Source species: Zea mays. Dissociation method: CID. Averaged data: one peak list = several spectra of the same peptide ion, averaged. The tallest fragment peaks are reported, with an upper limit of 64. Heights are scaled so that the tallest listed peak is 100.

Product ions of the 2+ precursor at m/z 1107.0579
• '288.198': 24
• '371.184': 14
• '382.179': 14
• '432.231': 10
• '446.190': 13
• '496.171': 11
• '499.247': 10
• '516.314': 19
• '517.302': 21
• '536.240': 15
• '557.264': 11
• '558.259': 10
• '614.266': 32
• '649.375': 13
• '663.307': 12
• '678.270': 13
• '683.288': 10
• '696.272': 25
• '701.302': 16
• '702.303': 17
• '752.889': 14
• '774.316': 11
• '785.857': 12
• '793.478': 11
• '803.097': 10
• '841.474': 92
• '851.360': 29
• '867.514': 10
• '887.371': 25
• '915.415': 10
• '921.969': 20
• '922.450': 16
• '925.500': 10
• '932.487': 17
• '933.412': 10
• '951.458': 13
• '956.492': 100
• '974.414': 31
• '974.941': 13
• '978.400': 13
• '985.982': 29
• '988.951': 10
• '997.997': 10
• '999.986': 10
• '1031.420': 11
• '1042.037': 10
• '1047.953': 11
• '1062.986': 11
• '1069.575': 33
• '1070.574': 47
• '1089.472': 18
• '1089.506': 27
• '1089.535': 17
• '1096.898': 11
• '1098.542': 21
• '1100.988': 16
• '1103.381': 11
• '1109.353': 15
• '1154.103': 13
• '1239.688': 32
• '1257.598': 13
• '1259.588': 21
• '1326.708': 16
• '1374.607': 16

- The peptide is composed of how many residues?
  It contains 20 residues.

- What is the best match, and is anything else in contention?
  - ELQGADSWSGLLDPLDIDLR	confident, 99%

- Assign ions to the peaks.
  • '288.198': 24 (y2)
• '371.184': 14 (b3)
• '382.179': 14 (?)
• '432.231': 10 (?)
• '446.190': 13 (?)
• '496.171': 11 (?)
• '499.247': 10 (b5)
• '516.314': 19 (y4)
• '517.302': 21 (?)
• '536.240': 15 (?)
• '557.264': 11 (?)
• '558.259': 10 (?)
• '614.266': 32 (b6)
• '649.375': 13 (?)
• '663.307': 12 (?)
• '678.270': 13 (?)
• '683.288': 10 (b7-H2O)
• '696.272': 25 (?)
• '701.302': 16 (b7)
• '702.303': 17 (?)
• '752.889': 14 (?)
• '774.316': 11 (?)
• '785.857': 12 (?)
• '793.478': 11 (?)
• '803.097': 10 (?)
• '841.474': 92 (y7)
• '851.360': 29 (?)
• '867.514': 10 (?)
• '887.371': 25 (b8)
• '915.415': 10 (?)
• '921.969': 20 (y17 2+)
• '922.450': 16 (?)
• '925.500': 10 (?)
• '932.487': 17 (?)
• '933.412': 10 (?)
• '951.458': 13 (?)
• '956.492': 100 (y8)
• '974.414': 31 (b9)
• '974.941': 13 (?)
• '978.400': 13 (?)
• '985.982': 29 (y18 2+)
• '988.951': 10 (?)
• '997.997': 10 (?)
• '999.986': 10 (?)
• '1031.420': 11 (b10)
• '1042.037': 10 (?)
• '1047.953': 11 (?)
• '1062.986': 11 (?)
• '1069.575': 33 (y9)
• '1070.574': 47 (?)
• '1089.472': 18 (?)
• '1089.506': 27 (?)
• '1089.535': 17 (?)
• '1096.898': 11 (?)
• '1098.542': 21 (precursor-NH3 2+)
• '1100.988': 16 (?)
• '1103.381': 11 (?)
• '1109.353': 15 (?)
• '1154.103': 13 (?)
• '1239.688': 32 (y11)
• '1257.598': 13 (b12)
• '1259.588': 21 (?)
• '1326.708': 16 (y12)
• '1374.607': 16 (?)

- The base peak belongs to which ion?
  Assignment for m/z 956.492: y8, i.e. the last 8 residues (DPLDIDLR), charge 1+.